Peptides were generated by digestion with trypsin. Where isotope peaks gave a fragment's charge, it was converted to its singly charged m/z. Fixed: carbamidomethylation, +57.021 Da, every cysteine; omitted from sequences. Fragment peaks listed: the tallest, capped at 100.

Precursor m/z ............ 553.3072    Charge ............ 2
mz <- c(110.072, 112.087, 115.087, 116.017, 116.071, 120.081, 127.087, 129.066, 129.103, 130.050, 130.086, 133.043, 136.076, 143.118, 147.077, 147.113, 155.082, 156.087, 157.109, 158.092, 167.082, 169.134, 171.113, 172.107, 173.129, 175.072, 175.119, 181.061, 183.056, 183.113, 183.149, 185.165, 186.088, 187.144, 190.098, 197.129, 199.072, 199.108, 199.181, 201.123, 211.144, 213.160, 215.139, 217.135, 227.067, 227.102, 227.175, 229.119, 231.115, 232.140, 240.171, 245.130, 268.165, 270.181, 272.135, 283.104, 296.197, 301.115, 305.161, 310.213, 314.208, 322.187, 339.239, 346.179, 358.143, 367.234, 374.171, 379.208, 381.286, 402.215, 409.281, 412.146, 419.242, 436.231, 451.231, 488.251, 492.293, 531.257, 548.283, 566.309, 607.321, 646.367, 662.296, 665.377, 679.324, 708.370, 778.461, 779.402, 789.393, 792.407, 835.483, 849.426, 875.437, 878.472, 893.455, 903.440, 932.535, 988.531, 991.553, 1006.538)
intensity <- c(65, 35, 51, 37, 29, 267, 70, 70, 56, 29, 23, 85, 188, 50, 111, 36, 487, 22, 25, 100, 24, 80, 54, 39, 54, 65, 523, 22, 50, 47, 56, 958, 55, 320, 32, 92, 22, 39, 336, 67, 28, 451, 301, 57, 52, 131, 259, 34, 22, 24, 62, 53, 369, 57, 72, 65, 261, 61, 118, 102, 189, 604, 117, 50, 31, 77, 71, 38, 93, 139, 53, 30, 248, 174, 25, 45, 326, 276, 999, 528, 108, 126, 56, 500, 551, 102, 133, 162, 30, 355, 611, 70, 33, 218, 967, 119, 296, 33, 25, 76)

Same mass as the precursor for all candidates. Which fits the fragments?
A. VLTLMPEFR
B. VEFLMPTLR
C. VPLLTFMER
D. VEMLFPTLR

Option A. Matches among the b and y ions: 10 for A, 3 for B, 4 for C and 3 for D.

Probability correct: 0.99
Labelled peaks:
mz,ion
112.087,R-NH3 immonium
120.081,F immonium
157.109,y1-H2O
158.092,y1-NH3
175.119,y1
185.165,a2
187.144,internal LT-CO
197.129,internal LT-H2O
199.108,internal PE-CO
213.160,b2
215.139,internal LT
217.135,internal LM-CO
227.102,internal PE
245.130,internal LM
296.197,b3-H2O
305.161,y2-NH3
314.208,b3
322.187,y2
346.179,internal TLM
358.143,internal MPE
374.171,internal PEF
409.281,b4-H2O
451.231,y3
531.257,y4-NH3
548.283,y4
662.296,y5-NH3
679.324,y5
792.407,y6
875.437,y7-H2O
893.455,y7
988.531,y8-H2O
1006.538,y8